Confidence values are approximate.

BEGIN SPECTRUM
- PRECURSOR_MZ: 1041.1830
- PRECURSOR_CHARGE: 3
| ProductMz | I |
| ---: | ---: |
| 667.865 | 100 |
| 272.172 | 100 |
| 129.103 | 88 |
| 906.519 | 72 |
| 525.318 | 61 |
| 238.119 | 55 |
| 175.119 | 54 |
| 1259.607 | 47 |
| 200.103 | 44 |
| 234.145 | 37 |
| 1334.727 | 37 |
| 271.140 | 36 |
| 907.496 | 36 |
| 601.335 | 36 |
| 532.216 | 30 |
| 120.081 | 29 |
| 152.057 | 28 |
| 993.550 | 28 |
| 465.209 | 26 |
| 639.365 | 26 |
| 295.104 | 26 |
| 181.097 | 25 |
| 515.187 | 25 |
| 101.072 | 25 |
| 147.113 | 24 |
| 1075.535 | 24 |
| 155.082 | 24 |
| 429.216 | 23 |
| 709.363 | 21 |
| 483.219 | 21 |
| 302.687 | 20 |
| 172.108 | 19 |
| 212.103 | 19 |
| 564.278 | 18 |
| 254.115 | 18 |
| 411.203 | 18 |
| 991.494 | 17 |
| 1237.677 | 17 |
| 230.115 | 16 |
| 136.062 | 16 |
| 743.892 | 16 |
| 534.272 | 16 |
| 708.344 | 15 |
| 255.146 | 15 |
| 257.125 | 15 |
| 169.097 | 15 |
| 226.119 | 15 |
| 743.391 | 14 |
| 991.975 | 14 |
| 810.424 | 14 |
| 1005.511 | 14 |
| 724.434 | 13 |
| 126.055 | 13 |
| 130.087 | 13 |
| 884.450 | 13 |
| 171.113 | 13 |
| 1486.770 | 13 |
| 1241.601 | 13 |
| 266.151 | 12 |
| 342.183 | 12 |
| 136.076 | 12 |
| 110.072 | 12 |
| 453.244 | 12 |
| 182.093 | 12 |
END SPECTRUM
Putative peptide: no peptide assigned
Neutral mass: 3120.527 Da

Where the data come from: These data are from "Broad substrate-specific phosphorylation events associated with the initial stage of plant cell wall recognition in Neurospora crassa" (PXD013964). The biological material was derived from Neurospora crassa. Experimental condition: strain: FGSC 2489; genotype: wild type; medium: Vogel's salts, pre-grown on 2% sucrose; treatment: glucomannodextrins; dose: 2 mM; time: 2 minute; extract: IMAC phosphopeptide enrichment. The proteins were cleaved with trypsin. Instrument = Q Exactive.